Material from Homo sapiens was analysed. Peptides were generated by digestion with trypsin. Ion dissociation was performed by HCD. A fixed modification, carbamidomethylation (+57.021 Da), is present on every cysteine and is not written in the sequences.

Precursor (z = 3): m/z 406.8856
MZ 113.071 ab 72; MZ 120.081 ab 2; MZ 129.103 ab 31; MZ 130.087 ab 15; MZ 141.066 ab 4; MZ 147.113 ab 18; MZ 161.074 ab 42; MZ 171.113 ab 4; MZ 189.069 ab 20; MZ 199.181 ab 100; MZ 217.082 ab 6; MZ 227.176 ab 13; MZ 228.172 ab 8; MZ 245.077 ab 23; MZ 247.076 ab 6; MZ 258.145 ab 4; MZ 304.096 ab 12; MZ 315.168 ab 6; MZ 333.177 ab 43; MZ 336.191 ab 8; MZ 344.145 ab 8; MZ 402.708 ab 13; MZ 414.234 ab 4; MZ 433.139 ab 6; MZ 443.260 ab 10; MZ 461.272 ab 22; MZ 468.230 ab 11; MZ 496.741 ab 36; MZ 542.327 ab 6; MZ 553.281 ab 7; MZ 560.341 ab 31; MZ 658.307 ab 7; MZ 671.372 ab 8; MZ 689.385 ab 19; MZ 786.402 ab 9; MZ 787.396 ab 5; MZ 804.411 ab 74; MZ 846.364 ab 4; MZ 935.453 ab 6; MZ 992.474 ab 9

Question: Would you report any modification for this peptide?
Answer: No, none to report.

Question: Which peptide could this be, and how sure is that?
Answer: LLGMDEVKGEK
ID confidence: 0.99

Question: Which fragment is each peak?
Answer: 129.103 -> y(1)-H2O, 130.087 -> y(1)-NH3, 147.113 -> y(1), 161.074 -> int(GM-CO), 171.113 -> int(LG), 189.069 -> int(GM), 199.181 -> a(2), 217.082 -> int(DE-CO), 227.176 -> b(2), 228.172 -> int(VK), 245.077 -> int(DE), 247.076 -> int(MD), 258.145 -> y(2)-H2O, 304.096 -> int(GMD), 315.168 -> y(3)-H2O, 333.177 -> y(3), 336.191 -> y(6)-H2O 2+, 344.145 -> int(DEV), 402.708 -> y(7) 2+, 414.234 -> int(EVKG), 433.139 -> int(GMDE), 443.260 -> y(4)-H2O, 461.272 -> y(4), 468.230 -> y(8) 2+, 496.741 -> y(9) 2+, 542.327 -> y(5)-H2O, 553.281 -> y(10) 2+, 560.341 -> y(5), 671.372 -> y(6)-H2O, 689.385 -> y(6), 786.402 -> y(7)-H2O, 804.411 -> y(7), 935.453 -> y(8), 992.474 -> y(9)

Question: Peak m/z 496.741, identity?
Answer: m/z 496.741: y(9) 2+, the last 9 residues (GMDEVKGEK), charge 2+.

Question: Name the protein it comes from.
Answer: Probable G-protein coupled receptor 173 (GPR173, Q9NS66), residues 272 to 282.

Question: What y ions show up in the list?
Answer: y1, y3, y4, y5, y6, y7, y8, y9 and y10.